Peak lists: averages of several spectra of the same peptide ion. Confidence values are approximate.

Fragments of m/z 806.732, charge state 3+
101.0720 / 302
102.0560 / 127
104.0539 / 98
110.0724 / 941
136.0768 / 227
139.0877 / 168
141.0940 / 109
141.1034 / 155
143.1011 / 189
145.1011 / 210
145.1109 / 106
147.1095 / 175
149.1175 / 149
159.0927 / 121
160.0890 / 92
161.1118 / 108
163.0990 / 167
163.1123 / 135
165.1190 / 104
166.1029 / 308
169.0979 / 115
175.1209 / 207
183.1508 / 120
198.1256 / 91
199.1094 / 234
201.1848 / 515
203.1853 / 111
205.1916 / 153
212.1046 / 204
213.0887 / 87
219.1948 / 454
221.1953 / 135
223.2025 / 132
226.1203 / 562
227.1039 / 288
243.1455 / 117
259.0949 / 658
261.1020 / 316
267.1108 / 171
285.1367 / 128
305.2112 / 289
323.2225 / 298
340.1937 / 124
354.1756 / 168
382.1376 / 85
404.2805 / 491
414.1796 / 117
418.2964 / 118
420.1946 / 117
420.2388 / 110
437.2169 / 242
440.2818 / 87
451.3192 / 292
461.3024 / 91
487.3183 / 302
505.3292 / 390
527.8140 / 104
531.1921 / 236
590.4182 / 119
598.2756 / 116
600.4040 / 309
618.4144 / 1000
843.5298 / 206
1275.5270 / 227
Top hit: [+304.2054]-VTLPQQTAPELEEFHEDM
How sure: strong, 90%
Modified residues: an iTRAQ 8-plex tag on the N-terminus
Formula: C99[13C]7H164N25[15N]O36S
Monoisotopic mass: 2417.1727 Da
Source protein: Sensor protein KdpD (kdpD, P21865)
Location: 877-894
Residues whose order the peaks leave open: P4-Q5, Q6-A8, P9-F14, H15-M18
Identified fragments:
- immonium Q, 101.07
- immonium E, 102.06
- immonium M, 104.05
- immonium H, 110.07
- tag ion, 305.21
- internal-PEL, 340.19
- internal-PQQ, 354.18
- internal-HED, 382.14
- b1, 404.28
- internal-EFH, 414.18
- b2-18, 487.32
- b2, 505.33
- y4, 531.19
- a3, 590.42
- internal-PELEE, 598.28
- b3-18, 600.40
- b3, 618.41
- b5, 843.53
- y10, 1275.53

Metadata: The sample was sourced from Escherichia coli. The technique used to fragment the peptides was HCD.